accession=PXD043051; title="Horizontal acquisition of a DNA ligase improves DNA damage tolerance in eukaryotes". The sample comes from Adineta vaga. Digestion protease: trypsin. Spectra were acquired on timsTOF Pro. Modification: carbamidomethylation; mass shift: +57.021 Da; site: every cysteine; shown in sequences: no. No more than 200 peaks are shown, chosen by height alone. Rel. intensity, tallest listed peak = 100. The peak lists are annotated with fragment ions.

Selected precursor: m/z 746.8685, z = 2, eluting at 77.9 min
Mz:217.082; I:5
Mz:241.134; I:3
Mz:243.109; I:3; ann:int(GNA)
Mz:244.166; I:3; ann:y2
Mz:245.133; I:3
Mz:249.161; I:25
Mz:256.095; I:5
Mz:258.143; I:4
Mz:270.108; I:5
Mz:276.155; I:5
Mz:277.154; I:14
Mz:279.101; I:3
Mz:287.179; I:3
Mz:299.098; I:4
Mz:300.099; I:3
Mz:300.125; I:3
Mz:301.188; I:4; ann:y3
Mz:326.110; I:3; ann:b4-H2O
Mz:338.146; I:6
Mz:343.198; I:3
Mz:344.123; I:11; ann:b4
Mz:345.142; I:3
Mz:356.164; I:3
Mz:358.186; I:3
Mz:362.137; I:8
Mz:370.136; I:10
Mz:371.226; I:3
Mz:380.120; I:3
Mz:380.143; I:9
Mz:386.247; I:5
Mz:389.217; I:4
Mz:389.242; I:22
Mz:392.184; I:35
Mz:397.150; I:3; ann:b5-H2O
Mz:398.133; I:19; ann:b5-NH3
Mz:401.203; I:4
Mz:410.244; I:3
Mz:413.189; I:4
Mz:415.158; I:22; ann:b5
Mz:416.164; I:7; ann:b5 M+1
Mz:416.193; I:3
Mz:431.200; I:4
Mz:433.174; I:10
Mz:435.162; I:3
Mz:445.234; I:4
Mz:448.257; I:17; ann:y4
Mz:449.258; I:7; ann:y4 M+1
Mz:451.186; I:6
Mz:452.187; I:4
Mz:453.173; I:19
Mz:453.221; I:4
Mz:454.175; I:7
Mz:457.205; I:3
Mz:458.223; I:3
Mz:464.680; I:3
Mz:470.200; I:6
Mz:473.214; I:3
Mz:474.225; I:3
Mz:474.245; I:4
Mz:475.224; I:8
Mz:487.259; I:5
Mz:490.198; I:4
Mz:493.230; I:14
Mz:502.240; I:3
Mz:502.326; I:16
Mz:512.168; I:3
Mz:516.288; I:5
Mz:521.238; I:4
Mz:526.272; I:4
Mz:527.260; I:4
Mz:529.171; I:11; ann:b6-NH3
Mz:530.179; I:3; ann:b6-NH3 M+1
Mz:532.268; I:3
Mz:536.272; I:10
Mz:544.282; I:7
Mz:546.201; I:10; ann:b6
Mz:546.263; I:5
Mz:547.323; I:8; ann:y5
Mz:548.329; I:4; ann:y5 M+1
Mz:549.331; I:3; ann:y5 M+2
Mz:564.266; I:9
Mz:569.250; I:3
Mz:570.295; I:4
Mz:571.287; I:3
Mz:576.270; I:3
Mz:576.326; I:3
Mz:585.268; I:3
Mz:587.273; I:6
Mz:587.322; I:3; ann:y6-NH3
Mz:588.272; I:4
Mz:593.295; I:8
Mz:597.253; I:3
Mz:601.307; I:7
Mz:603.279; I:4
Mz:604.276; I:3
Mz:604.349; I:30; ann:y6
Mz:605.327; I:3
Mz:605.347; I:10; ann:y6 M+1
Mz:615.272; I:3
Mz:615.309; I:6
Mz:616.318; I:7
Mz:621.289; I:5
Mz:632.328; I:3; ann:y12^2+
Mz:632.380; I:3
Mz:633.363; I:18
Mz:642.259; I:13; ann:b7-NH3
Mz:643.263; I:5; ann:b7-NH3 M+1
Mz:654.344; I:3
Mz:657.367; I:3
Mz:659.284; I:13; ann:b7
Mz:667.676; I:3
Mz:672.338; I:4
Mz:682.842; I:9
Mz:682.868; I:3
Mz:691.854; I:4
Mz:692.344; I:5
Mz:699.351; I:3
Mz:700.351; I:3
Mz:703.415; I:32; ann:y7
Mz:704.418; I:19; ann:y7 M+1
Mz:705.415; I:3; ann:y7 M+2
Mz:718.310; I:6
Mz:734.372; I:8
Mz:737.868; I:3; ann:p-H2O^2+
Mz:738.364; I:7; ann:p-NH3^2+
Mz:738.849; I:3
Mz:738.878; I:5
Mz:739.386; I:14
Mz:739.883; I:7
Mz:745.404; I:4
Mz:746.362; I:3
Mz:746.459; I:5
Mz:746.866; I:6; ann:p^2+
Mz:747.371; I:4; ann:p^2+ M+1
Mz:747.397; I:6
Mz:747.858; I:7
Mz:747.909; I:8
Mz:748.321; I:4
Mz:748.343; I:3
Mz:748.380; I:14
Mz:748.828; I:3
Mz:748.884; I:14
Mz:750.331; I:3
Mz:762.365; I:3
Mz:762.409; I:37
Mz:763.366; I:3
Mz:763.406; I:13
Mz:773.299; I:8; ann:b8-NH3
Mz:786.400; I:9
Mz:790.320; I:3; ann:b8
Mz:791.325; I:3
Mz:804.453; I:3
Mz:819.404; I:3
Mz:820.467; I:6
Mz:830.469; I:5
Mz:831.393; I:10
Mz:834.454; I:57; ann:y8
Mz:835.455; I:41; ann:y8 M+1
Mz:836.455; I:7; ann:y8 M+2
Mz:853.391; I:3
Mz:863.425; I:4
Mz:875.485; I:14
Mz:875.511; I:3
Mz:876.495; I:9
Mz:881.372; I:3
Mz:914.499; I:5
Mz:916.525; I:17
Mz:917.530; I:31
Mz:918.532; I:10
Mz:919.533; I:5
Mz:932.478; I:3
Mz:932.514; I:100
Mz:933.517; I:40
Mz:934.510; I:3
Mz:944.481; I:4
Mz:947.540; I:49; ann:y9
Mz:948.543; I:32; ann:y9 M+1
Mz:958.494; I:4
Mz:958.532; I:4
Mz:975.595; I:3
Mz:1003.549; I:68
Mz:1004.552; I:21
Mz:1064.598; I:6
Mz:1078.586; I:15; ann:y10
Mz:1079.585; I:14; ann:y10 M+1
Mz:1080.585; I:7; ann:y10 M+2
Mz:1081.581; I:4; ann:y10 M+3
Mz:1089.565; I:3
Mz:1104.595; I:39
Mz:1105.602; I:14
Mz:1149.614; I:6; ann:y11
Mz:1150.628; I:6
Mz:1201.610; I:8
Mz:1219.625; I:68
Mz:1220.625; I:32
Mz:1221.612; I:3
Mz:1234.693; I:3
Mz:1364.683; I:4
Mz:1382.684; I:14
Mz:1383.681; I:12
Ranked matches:
  DGGNAMLMVGVFGPK - 99%
Modified residues: none
Elemental formula: C65H105N17O19S2
Calculated monoisotopic mass: 1491.7214 Da
Explained intensity: 29%
Backbone bonds with an ion: 11 of 14
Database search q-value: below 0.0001
Neutral mass: 1491.722 Da
Residues the ladder does not order: D1-G3, P14-K15